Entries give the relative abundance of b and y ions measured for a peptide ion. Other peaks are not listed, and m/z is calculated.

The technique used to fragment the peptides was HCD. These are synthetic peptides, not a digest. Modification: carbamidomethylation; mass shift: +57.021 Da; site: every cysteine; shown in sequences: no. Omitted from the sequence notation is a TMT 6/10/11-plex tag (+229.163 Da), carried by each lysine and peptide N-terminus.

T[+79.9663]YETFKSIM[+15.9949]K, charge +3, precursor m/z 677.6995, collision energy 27
376.276=0.19 <y1>,
411.184=1.00 <b1>,
523.311=0.24 <y2>,
540.846=0.17 <y5++>,
574.248=0.05 <b2>,
614.380=0.21 <y6++>,
636.395=0.12 <y3>,
654.836=0.59 <b6++>,
664.904=0.67 <y7++>,
698.352=0.15 <b7++>,
703.290=0.21 <b3>,
723.427=0.17 <y4>,
729.426=0.21 <y8++>,
754.894=0.19 <b8++>,
810.957=0.95 <y9++>,
828.411=0.05 <b9++>

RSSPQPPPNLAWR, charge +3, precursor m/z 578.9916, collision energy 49
175.119=1.00 <y1>,
193.639=0.28 <b1++>,
237.155=0.14 <b2++>,
280.671=0.20 <b3++>,
329.198=0.20 <b4++>,
361.198=0.26 <y2>,
386.271=0.21 <b1>,
393.227=0.56 <b5++>,
432.235=0.16 <y3>,
441.753=0.22 <b6++>,
473.303=0.09 <b2>,
490.280=0.04 <b7++>,
545.319=0.21 <y4>,
560.335=0.14 <b3>,
652.370=0.04 <b10++>,
657.388=0.24 <b4>,
659.362=0.22 <y5>,
756.415=0.53 <y6>,
785.447=0.26 <b5>,
853.468=0.25 <y7>,
950.521=0.10 <y8>

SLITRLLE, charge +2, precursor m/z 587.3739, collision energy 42
148.060=0.19 <y1>,
261.145=0.19 <y2>,
317.202=0.31 <b1>,
400.763=0.88 <b5++>,
430.286=0.70 <b2>,
457.305=0.17 <b6++>,
513.847=0.19 <b7++>,
530.330=0.07 <y4>,
543.370=1.00 <b3>,
631.377=0.13 <y5>,
644.418=0.27 <b4>,
744.461=0.15 <y6>,
857.545=0.19 <y7>

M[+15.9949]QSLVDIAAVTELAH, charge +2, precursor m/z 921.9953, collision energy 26
156.077=1.00 <y1>,
227.114=0.44 <y2>,
340.198=0.20 <y3>,
377.206=0.05 <b1>,
469.241=0.10 <y4>,
505.264=0.02 <b2>,
570.288=0.21 <y5>,
592.296=0.02 <b3>,
669.357=0.05 <y6>,
705.380=0.05 <b4>,
740.394=0.05 <y7>,
804.449=0.10 <b5>,
811.431=0.05 <y8>,
919.476=0.21 <b6>,
924.515=0.11 <y9>,
1032.560=0.13 <b7>,
1103.597=0.09 <b8>,
1138.610=0.02 <y11>,
1174.634=0.12 <b9>,
1273.702=0.16 <b10>,
1338.726=0.02 <y13>,
1374.750=0.04 <b11>,
1503.793=0.07 <b12>,
1616.877=0.10 <b13>,
1687.914=0.18 <b14>

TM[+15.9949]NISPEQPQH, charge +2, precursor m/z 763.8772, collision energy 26
156.077=0.63 <y1>,
381.188=1.00 <y3>,
509.247=0.05 <y4>,
705.380=0.16 <b4>,
735.342=0.21 <y6>,
792.412=0.37 <b5>,
822.374=0.11 <y7>,
1018.508=0.21 <b7>,
1146.566=0.95 <b8>,
1371.678=0.32 <b10>

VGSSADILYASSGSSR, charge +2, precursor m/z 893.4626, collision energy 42
175.119=0.29 <y1>,
262.151=0.07 <y2>,
329.239=0.26 <b1>,
349.183=0.04 <y3>,
386.260=0.14 <b2>,
406.204=0.09 <y4>,
473.292=0.12 <b3>,
493.237=0.08 <y5>,
560.324=0.12 <b4>,
580.269=0.08 <y6>,
631.361=0.08 <b5>,
651.306=0.10 <y7>,
746.388=1.00 <b6>,
814.369=0.08 <y8>,
859.472=0.31 <b7>,
927.453=0.07 <y9>,
972.556=0.17 <b8>,
1040.537=0.29 <y10>,
1135.620=0.03 <b9>,
1155.564=0.03 <y11>,
1206.657=0.01 <b10>,
1226.601=0.03 <y12>,
1313.633=0.02 <y13>,
1400.665=0.02 <y14>,
1457.687=0.07 <y15>,
1611.806=0.02 <b15>

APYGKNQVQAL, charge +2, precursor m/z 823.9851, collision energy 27
132.102=0.01 <y1>,
301.207=0.80 <b1>,
331.198=0.05 <y3>,
398.260=0.02 <b2>,
488.305=0.03 <b5++>,
545.326=0.05 <b6++>,
561.323=0.05 <b3>,
609.356=0.18 <b7++>,
618.345=0.01 <b4>,
658.890=0.60 <b8++>,
673.885=0.48 <y10++>,
722.919=1.00 <b9++>,
758.438=0.94 <b10++>,
975.603=0.02 <b5>,
1029.625=0.01 <y7>,
1086.647=0.03 <y8>,
1089.646=0.01 <b6>,
1316.773=0.03 <b8>,
1346.763=0.24 <y10>